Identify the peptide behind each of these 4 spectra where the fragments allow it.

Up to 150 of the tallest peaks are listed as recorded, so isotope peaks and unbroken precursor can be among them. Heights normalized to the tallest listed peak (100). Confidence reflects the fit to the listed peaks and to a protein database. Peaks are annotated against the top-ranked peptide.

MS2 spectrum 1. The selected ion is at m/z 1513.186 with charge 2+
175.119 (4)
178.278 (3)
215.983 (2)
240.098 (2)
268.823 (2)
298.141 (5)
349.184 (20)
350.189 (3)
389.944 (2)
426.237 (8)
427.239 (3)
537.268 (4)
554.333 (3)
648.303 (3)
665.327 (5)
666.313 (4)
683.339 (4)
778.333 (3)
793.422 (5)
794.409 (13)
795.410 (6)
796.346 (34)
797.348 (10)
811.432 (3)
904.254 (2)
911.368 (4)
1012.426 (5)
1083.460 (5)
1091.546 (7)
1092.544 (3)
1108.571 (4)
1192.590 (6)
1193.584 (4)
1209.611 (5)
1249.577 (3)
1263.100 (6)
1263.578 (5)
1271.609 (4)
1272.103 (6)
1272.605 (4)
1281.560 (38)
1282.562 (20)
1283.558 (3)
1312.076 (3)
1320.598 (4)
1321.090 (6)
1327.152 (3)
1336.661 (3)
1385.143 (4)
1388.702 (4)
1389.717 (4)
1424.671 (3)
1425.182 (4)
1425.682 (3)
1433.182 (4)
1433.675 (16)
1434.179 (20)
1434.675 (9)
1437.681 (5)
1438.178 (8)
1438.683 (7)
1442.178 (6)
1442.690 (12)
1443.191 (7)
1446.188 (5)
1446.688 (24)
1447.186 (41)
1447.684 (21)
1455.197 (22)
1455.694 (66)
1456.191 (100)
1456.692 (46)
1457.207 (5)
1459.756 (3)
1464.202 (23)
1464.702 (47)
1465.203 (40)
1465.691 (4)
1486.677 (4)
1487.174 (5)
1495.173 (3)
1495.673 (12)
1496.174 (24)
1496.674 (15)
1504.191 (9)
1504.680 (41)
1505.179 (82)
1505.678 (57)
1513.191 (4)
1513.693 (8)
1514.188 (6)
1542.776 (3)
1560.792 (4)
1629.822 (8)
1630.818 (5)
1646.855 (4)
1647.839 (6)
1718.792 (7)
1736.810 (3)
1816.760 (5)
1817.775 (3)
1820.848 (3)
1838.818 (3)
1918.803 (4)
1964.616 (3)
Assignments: no ion series assigned
Candidate peptides: not identified

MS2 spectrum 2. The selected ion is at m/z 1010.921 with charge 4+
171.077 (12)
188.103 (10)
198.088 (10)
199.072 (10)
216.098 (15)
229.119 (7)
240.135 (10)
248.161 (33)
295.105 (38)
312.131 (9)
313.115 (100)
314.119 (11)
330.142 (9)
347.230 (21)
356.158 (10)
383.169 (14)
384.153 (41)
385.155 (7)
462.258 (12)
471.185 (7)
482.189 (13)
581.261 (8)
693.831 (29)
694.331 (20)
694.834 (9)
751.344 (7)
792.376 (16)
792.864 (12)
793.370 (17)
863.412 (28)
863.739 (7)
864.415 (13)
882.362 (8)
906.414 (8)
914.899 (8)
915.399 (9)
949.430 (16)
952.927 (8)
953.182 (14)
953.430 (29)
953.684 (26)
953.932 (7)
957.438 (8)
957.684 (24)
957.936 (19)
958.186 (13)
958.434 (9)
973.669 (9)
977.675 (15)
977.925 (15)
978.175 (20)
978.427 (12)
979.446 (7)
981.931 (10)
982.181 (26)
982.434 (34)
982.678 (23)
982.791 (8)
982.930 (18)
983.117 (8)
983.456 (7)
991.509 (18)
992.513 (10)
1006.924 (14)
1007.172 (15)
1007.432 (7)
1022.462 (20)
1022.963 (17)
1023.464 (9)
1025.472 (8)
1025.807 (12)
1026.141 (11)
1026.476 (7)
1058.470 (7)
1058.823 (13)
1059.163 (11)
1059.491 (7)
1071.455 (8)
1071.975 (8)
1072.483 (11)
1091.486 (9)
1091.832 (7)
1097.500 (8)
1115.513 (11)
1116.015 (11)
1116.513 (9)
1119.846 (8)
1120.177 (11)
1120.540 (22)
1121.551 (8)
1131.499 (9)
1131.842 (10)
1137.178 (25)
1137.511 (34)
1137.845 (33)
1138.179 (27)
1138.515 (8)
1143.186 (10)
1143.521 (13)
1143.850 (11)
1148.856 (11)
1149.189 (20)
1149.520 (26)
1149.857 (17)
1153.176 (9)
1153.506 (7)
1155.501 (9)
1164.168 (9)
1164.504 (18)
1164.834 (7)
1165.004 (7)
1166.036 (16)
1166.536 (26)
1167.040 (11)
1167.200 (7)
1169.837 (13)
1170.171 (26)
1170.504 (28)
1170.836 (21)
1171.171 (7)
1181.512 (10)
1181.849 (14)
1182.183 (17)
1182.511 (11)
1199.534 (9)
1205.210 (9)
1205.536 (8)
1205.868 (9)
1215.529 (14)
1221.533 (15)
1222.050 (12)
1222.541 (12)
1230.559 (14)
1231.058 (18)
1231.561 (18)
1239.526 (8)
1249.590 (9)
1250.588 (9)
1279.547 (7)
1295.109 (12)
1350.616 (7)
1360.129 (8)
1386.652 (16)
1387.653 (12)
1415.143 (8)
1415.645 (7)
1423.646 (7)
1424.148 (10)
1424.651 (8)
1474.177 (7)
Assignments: y(2) at 248.161 | y(3) at 347.230 | y(4) at 462.258 | y(7) at 792.376 | y(8) at 863.412 | y(9) at 991.509 | y(11) at 1249.590 | y(12) at 1386.652 | y(12)²⁺ at 693.831 | y(13)²⁺ at 751.344 | y(18)²⁺ at 1071.455 | y(22)²⁺ at 1279.547 | b(2) at 216.098 | b(3) at 330.142 | y(14)-H3PO4²⁺ at 792.864 | y(16)-H3PO4²⁺ at 914.899 | y(18)-H3PO4²⁺ at 1022.462 | y(20)-H3PO4²⁺ at 1115.513 | y(20)-H2O²⁺ at 1155.501 | y(21)-H3PO4²⁺ at 1166.036 | y(22)-H3PO4²⁺ at 1230.559 | y(25)-H3PO4²⁺ at 1423.646 | b(2)-H2O at 198.088 | b(2)-NH3 at 199.072 | b(3)-H2O at 312.131 | b(3)-NH3 at 313.115 | b(4)-H2O at 383.169 | b(4)-NH3 at 384.153 | b(5)-NH3 at 471.185 | a(2) at 188.103 | internal VE at 229.119 | b(3)-NH3 M+1 at 314.119 | b(4)-NH3 M+1 at 385.155 | y(12)²⁺ M+1 at 694.331 | y(12)²⁺ M+2 at 694.834 | y(14)-H3PO4²⁺ M+1 at 793.370 | y(8) M+1 at 864.415 | y(16)-H3PO4²⁺ M+1 at 915.399 | y(9) M+1 at 992.513 | y(18)-H3PO4²⁺ M+1 at 1022.963 | y(18)-H3PO4²⁺ M+2 at 1023.464 | y(20)-H3PO4²⁺ M+1 at 1116.015 | y(20)-H3PO4²⁺ M+2 at 1116.513 | y(21)-H3PO4²⁺ M+1 at 1166.536 | y(21)-H3PO4²⁺ M+2 at 1167.040 | y(22)-H3PO4²⁺ M+1 at 1231.058 | y(22)-H3PO4²⁺ M+2 at 1231.561 | y(11) M+1 at 1250.588 | y(12) M+1 at 1387.653 | y(25)-H3PO4²⁺ M+1 at 1424.148 | y(25)-H3PO4²⁺ M+2 at 1424.651
Candidate peptides:
  QSNASS(+79.97)DVEVEEKETSVSKEDT(+79.97)DHEEKASNEDVTK (confidence 0.75)
  QSNASS(+79.97)DVEVEEKETSVS(+79.97)KEDTDHEEKASNEDVTK (confidence 0.15)
  QSNAS(+79.97)SDVEVEEKETSVSKEDT(+79.97)DHEEKASNEDVTK (confidence 0.05)
Same sequence; the site is what is uncertain.

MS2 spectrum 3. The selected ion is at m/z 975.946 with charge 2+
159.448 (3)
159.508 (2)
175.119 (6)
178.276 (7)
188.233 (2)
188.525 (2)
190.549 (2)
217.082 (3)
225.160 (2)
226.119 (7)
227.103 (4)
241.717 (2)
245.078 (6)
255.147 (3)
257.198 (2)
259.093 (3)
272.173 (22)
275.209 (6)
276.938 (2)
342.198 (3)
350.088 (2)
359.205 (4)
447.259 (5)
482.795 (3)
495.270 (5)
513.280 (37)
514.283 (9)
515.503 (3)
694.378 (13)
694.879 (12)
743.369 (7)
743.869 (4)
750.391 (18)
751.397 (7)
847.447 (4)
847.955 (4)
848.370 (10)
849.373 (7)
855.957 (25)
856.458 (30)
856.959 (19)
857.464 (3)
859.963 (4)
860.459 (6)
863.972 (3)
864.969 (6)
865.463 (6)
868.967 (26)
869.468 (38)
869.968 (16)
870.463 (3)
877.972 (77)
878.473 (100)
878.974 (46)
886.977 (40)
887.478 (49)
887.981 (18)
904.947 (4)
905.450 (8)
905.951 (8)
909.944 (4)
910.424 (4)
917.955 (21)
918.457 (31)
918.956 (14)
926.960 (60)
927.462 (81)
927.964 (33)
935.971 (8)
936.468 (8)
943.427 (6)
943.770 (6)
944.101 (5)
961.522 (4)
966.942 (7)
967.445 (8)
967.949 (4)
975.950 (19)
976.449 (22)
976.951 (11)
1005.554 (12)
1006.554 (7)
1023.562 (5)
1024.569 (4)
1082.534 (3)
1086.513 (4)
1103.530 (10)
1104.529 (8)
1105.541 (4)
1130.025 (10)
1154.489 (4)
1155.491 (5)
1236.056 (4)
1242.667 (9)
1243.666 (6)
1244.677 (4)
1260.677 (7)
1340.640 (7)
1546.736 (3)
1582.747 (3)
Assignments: no ion series assigned
Candidate peptides: not identified

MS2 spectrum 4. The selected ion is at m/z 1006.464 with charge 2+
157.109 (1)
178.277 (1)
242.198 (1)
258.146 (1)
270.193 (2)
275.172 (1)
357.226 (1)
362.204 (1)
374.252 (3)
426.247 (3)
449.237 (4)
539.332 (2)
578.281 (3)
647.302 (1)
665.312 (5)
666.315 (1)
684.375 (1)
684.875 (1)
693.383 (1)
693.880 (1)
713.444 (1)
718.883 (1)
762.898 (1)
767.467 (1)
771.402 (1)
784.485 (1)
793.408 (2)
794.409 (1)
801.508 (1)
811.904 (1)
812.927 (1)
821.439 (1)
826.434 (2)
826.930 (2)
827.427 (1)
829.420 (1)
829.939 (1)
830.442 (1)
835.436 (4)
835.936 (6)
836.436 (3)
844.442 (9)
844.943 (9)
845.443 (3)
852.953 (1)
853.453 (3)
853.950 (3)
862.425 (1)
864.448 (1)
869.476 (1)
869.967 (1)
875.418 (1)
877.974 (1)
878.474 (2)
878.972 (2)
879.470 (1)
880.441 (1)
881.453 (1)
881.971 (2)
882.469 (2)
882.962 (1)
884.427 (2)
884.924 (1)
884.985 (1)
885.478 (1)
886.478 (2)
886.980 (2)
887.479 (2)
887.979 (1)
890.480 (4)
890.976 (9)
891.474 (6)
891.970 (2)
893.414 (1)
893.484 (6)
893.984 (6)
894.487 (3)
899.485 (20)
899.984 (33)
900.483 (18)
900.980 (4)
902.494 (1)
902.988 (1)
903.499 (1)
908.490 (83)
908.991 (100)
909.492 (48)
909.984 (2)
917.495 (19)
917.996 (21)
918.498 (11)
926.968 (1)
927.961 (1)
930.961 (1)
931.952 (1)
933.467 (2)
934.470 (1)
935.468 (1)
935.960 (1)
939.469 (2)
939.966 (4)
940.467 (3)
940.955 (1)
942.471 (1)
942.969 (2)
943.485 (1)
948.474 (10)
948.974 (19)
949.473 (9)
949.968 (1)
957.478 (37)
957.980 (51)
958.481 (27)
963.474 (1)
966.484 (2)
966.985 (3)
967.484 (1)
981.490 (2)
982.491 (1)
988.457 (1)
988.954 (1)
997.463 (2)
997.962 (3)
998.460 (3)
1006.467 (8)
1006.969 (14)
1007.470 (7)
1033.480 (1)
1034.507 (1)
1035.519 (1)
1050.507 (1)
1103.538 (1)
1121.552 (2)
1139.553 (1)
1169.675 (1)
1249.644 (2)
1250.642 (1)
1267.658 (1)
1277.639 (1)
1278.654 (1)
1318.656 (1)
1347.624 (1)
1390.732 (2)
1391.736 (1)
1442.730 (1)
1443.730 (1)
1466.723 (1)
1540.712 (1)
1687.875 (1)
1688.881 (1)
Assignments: y(2) at 275.172 | y(3) at 362.204 | y(4) at 449.237 | y(5) at 578.281 | y(6) at 665.312 | y(8) at 880.441 | y(9) at 981.490 | b(2) at 270.193 | b(3) at 357.226 | b(6) at 793.408 | b(7) at 864.448 | b(11) at 1347.624 | y(2)-NH3 at 258.146 | y(6)-H2O at 647.302 | y(8)-H2O at 862.425 | y(9)-H2O at 963.474 | y(10)-H3PO4 at 1050.507 | y(12)-H3PO4 at 1277.639 | y(13)-H3PO4 at 1390.732 | b(4)-H3PO4 at 426.247 | b(5)-H3PO4 at 539.332 | b(8)-H3PO4 at 933.467 | b(10)-H3PO4 at 1121.552 | b(11)-H3PO4 at 1249.644 | b(16)-H3PO4²⁺ at 884.427 | a(2) at 242.198 | precursor-H3PO4²⁺ at 957.478 | precursor-H2O²⁺ at 997.463 | precursor-NH3²⁺ at 997.962 | precursor²⁺ at 1006.467 | y(6) M+1 at 666.315 | b(6) M+1 at 794.409 | y(8) M+1 at 881.453 | b(16)-H3PO4²⁺ M+1 at 884.924 | b(8)-H3PO4 M+1 at 934.470 | precursor-H3PO4²⁺ M+1 at 957.980 | precursor-H3PO4²⁺ M+2 at 958.481 | y(9) M+1 at 982.491 | precursor-NH3²⁺ M+1 at 998.460 | precursor²⁺ M+1 at 1006.969 | precursor²⁺ M+2 at 1007.470 | b(11)-H3PO4 M+1 at 1250.642 | y(12)-H3PO4 M+1 at 1278.654 | y(13)-H3PO4 M+1 at 1391.736
Candidate peptides:
  RLSS(+79.97)LRAS(+79.97)TSKSESSQK (confidence 0.90)
  RLS(+79.97)SLRAS(+79.97)TSKSESSQK (confidence 0.05)
Same sequence; the site is what is uncertain.

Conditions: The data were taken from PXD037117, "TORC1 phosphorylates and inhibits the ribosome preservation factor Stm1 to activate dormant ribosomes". Species in the dataset: Saccharomyces cerevisiae and Homo sapiens. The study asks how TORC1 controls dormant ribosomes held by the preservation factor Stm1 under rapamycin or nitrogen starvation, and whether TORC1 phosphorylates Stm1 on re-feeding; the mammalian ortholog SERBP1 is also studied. The instrument was Orbitrap Fusion Lumos.